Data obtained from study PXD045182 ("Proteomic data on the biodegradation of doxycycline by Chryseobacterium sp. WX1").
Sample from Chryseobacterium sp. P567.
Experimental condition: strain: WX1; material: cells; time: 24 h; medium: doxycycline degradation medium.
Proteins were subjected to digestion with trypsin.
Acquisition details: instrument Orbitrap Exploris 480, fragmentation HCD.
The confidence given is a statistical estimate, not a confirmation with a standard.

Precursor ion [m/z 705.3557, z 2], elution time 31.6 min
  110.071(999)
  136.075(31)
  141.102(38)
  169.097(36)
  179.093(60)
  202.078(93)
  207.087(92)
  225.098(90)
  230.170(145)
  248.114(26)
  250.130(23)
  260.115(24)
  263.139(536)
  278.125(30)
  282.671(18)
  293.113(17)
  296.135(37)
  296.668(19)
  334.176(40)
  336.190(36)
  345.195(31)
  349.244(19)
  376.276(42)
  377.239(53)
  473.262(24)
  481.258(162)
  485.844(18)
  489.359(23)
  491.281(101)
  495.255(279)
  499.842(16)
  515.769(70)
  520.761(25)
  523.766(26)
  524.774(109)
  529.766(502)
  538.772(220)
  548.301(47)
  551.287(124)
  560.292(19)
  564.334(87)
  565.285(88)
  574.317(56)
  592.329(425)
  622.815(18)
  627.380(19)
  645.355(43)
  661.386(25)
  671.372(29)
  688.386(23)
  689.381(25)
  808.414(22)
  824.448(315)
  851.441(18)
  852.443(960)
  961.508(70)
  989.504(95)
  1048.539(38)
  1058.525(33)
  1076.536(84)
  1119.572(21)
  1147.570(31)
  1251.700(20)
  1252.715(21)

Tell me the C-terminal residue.
That is phenylalanine (F).

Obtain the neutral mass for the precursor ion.
1408.697 Da, from (m/z − 1.00728) × 2.

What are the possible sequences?
[TMT6plex]-FNTPYHSAPF 99%

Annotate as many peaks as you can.
110.07 -> immonium H, 136.08 -> immonium Y, 141.10 -> int. AP-CO, 169.10 -> int. AP, 207.09 -> int. HS-H2O, 225.10 -> int. HS, 230.17 -> cleaved tag, 263.14 -> y2, 278.13 -> int. HSA-H2O, 296.14 -> int. HSA, 334.18 -> y3, 349.24 -> a1, 377.24 -> b1, 491.28 -> b2, 495.26 -> b6++, 529.77 -> b7-H2O++, 538.77 -> b7++, 564.33 -> a3, 565.29 -> b8-H2O++, 574.32 -> b3-H2O, 592.33 -> b3, 622.82 -> b9++, 661.39 -> a4, 671.37 -> b4-H2O, 689.38 -> b4, 824.45 -> a5, 852.44 -> b5, 961.51 -> a6, 989.50 -> b6, 1048.54 -> a7, 1058.53 -> b7-H2O, 1076.54 -> b7, 1119.57 -> a8, 1147.57 -> b8

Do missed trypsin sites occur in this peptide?
Zero missed sites.

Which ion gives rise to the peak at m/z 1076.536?
m/z 1076.536: b7, the first 7 residues (FNTPYHS), charge 1+.

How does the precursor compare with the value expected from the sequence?
The calculated m/z comes out at 705.3562, for an error of -0.7 ppm.

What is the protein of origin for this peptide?
oligopeptidase A (EU348_05325, A0A411DJW3, Chryseobacterium indologenes), residues 8 to 17.